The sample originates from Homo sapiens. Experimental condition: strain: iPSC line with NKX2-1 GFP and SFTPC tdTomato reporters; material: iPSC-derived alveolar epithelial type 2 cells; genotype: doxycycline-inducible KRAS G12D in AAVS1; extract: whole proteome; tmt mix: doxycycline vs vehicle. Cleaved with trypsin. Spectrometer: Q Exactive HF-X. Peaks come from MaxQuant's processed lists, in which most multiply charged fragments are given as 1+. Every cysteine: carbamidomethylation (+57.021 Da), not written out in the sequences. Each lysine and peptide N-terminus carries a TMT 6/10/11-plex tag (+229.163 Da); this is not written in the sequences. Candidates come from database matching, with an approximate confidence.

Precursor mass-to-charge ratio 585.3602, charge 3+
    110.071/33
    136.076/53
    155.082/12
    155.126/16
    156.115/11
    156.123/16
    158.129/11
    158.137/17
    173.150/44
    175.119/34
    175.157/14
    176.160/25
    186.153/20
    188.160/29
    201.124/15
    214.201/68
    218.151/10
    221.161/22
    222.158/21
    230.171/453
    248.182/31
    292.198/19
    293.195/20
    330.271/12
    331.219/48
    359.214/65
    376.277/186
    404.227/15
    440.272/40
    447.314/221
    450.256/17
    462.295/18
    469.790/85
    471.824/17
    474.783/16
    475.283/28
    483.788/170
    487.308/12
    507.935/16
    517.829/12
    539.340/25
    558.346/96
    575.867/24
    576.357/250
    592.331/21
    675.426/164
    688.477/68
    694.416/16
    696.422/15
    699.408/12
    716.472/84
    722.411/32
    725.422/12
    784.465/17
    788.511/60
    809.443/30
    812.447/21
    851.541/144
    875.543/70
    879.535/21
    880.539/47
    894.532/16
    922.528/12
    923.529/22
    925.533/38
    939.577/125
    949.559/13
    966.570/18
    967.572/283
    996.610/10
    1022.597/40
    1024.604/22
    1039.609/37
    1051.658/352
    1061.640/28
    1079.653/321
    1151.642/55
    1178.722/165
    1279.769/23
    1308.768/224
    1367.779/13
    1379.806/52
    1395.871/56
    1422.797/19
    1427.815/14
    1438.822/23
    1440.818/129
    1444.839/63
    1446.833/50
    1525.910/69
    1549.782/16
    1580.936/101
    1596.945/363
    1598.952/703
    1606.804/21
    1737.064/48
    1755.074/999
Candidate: EKYSLVEAK
How sure: 0.99
Mass error: -0.4 ppm
Intensity explained: 41%
Backbone bonds with an ion: 8 of 8
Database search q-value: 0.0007
Source protein: Desmoplakin (DSP, P15924)
Protein's organism: Homo sapiens
Residues the ladder does not order: none
Fragment assignments: 136.076 is imm. Y; 230.171 is intact tag; 331.219 is a(1)+; 359.214 is b(1)+; 376.277 is y(1)+; 440.272 is b(3)++; 447.314 is y(2)+; 474.783 is b(4)-H2O++; 483.788 is b(4)++; 558.346 is y(3)-H2O+; 576.357 is y(3)+; 675.426 is y(4)+; 688.477 is a(2)+; 716.472 is b(2)+; 788.511 is y(5)+; 851.541 is a(3)+; 875.543 is y(6)+; 879.535 is b(3)+; 966.570 is b(4)+; 1051.658 is a(5)+; 1061.640 is b(5)-H2O+; 1079.653 is b(5)+; 1178.722 is b(6)+; 1395.871 is y(8)+